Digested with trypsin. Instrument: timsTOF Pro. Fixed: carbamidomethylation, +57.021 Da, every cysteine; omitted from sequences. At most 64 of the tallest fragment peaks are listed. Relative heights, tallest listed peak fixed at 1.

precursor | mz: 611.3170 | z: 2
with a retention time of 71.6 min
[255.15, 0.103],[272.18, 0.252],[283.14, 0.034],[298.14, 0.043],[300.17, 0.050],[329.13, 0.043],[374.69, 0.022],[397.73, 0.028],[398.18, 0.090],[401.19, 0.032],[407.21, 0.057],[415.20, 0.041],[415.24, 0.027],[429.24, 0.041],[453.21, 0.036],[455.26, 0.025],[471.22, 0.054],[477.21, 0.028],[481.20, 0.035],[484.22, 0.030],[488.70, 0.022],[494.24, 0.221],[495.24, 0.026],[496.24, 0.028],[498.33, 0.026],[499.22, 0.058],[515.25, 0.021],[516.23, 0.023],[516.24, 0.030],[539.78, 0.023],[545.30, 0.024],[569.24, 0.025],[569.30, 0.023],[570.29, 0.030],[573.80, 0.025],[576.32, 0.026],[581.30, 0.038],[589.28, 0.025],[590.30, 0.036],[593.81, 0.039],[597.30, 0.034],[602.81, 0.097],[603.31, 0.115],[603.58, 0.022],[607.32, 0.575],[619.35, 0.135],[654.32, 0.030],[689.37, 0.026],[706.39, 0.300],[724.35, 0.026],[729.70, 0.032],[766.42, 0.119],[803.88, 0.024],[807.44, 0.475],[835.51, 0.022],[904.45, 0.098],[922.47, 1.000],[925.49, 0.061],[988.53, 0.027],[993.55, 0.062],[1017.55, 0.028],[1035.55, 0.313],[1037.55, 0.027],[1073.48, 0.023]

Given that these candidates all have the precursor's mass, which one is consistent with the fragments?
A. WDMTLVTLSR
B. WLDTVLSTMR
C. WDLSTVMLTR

Best fit: B

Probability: 99%
Peak identities: 922.47 = y8, 607.32 = y5, 807.44 = y7, 1035.55 = y9, 706.39 = y6, 272.18 = a2, 494.24 = y4, 603.31 = parent-NH3^2+i, 904.45 = y8-H2O, 602.81 = parent-NH3^2, 407.21 = y3, 300.17 = b2, 415.20 = b3, 590.30 = y5-NH3, 597.30 = b5-H2O, 516.24 = b4, 1017.55 = y9-H2O, 477.21 = y4-NH3, 689.37 = y6-NH3